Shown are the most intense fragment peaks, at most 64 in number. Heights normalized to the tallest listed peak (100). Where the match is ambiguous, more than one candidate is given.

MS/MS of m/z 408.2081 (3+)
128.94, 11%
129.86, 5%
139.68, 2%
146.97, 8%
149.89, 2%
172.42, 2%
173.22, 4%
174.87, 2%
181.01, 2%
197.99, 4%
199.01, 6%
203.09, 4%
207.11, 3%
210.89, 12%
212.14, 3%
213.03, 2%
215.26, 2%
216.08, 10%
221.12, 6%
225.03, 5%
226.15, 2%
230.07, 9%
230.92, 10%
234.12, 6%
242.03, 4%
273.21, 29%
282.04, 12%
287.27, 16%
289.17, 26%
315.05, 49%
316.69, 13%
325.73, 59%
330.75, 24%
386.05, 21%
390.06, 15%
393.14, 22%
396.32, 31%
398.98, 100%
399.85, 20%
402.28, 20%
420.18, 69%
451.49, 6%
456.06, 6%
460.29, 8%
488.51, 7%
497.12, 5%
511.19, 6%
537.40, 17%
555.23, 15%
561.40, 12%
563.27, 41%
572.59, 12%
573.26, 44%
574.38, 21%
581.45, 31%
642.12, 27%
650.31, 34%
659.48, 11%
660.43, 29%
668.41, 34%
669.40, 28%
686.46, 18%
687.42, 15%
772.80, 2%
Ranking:
1. TKTEISE(+14.02)MNR [0.90]
PTMs: methylation on E7; Chemical formula: C49H87N15O19S; Error: +0.1 ppm; Cleavages seen: 7 of 9; Protein match: Keratin, type II cytoskeletal 8 (KRT8, P05787); Taxon: Homo sapiens; Order not shown by the fragments: T3-E4, N9-R10
Marked peaks:
212.14  b2-H2O
230.07  b2
230.92  b4++
287.27  b5++
289.17  y2
316.69  y5-H2O++
325.73  y5++
330.75  b6++
420.18  y3
460.29  b4
561.40  y9++
563.27  y4
573.26  b5
574.38  b5 isotope
650.31  y5
660.43  b6

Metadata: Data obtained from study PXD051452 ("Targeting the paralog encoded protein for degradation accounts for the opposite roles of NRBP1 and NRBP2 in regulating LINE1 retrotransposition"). Species of origin: Homo sapiens. CHAPS lysis, anti-NRBP1/2 or IgG immunoprecipitation on Protein G Dynabeads, 4–12% Bis-Tris gel, in-gel trypsin digestion; nanoLC C18 on LTQ Orbitrap XL (TOP5) or Orbitrap Elite (TOP25), data-dependent acquisition. Sample details: strain: MCF-7; material: cells; extract: immunoprecipitate, in-gel trypsin digest. For digestion, trypsin was used. Low-resolution MS/MS; allow 0.5 m/z on fragment masses.